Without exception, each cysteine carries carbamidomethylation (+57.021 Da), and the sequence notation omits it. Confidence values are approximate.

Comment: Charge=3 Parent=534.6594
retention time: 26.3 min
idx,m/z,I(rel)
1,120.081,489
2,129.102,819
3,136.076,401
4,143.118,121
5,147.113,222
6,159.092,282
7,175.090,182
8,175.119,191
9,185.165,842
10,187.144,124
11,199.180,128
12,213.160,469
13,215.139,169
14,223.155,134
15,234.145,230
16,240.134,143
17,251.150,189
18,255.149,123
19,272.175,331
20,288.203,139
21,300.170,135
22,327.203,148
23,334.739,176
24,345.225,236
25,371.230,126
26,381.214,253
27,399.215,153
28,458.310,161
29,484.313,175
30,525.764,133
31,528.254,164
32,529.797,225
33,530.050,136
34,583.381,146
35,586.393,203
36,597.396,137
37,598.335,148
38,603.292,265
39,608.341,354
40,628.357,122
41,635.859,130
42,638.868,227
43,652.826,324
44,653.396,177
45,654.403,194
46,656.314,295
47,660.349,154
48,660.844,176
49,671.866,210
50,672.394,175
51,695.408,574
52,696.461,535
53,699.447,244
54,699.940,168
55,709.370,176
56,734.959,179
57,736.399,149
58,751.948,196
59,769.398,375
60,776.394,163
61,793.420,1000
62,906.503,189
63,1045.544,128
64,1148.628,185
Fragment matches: 147.113: y1 +K, 234.145: y2 +S, 381.214: y3 +F, 608.341: y5 +NL, 736.399: y6 +Q, 793.420: y7 +G, 906.503: y8 +L, 1148.628: y10 +EI, 638.868: y11++ +K, 695.408: y12++ +L, 751.948: y13++ +L, 213.160: b2 +VL, 583.381: b5 +LKE, 696.461: b6 +I, 129.102: y1-H2O, 776.394: y7-NH3, 185.165: a2, 371.230: LKE internal, 484.313: LLKE internal, 120.081: immonium F
What it could be: {"VLLKEILGQNLFSK": "99%"}
Mods: none
Theoretical neutral mass: 1600.9552 Da
Error: +0.7 ppm
Explained intensity: 47%
Bond coverage: 12 of 13
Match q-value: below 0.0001

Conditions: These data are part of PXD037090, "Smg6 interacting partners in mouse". Species: Mus musculus. Conditions of this sample: material: chromatoid body from testis; genotype: Smg6 germ-cell conditional knockout (Ngn3-Cre); extract: DDX4 immunoprecipitation (chromatoid body isolation). The peptides result from digestion with trypsin. Acquisition: HCD on LTQ Orbitrap Elite.